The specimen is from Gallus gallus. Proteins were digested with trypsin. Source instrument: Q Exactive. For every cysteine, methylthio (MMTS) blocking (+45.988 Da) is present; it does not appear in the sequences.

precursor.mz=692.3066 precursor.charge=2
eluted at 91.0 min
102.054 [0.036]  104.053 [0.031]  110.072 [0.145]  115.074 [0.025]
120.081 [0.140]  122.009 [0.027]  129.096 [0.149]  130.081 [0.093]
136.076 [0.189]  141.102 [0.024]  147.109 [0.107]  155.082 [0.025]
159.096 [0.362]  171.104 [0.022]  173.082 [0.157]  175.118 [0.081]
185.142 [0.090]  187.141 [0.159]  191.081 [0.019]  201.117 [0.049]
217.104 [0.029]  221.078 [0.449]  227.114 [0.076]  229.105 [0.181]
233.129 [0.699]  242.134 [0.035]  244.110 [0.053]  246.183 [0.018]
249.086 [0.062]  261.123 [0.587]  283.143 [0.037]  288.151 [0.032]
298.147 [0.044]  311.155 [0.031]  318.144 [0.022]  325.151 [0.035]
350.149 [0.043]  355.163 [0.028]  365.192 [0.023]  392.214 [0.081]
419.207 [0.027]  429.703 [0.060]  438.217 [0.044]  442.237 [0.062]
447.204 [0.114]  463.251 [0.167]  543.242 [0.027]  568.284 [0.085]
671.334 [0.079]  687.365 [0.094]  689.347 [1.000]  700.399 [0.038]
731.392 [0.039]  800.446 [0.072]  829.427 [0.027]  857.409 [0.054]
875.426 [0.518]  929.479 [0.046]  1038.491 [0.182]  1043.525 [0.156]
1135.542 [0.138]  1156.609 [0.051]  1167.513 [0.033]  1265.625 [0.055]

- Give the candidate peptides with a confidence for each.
  CVPYWPEAGSTK (99%)

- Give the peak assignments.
  imm. E: 102.054
a1: 122.009
imm. Y: 136.076
a2: 221.078
int. PY-CO: 233.129
int. PY: 261.123
int. YW: 350.149
int. PEAG: 355.163
y4: 392.214
y8-NH3²⁺: 429.703
y8²⁺: 438.217
int. PYW: 447.204
y5: 463.251
int. PEAGST: 543.242
y7-H2O: 671.334
y7: 689.347
y8-H2O: 857.409
y8: 875.426
y9: 1038.491
y10: 1135.542

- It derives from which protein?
  Tyrosine-protein phosphatase non-receptor type (PTPN6, A0A3Q2UCN1), residues 374 to 385 (not unique: other genes encoding it, 2).

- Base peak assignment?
  m/z 689.347 is assigned as y7, that is, the last 7 residues (PEAGSTK), charge 1+.

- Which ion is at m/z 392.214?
  m/z 392.214 is labelled y4, which refers to the last 4 residues (GSTK), charge 1+.